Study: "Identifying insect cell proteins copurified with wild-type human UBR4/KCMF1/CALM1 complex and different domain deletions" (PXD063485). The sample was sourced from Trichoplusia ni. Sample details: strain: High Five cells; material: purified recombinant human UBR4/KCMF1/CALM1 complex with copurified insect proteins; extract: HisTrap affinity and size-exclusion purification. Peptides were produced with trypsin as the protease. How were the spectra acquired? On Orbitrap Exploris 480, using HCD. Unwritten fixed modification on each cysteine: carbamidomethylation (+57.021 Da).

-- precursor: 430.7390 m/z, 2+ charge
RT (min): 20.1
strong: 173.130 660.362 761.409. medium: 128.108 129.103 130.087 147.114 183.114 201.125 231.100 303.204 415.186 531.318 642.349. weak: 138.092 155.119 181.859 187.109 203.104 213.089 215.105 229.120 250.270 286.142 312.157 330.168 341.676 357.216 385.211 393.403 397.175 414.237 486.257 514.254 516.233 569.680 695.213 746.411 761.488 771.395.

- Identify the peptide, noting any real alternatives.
  1) VTEVEGVK [near certain, 99%]

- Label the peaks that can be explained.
  y1-H2O at 129.103, y1-NH3 at 130.087, y1 at 147.114, a2 at 173.130, b2-H2O at 183.114, b2 at 201.125, internal-TE-CO at 203.104, internal-TE-H2O at 213.089, internal-EV at 229.120, internal-TE at 231.100, internal-VEG at 286.142, y3 at 303.204, b3-H2O at 312.157, b3 at 330.168, internal-VEGV at 385.211, y4-H2O at 414.237, internal-EVEG at 415.186, y5 at 531.318, y6-H2O at 642.349, y6 at 660.362, y7 at 761.409

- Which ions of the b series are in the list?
  b2 and b3.

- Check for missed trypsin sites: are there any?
  None.

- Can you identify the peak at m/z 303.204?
  That's y3 at m/z 303.204, in other words the last 3 residues (GVK), charge 1+.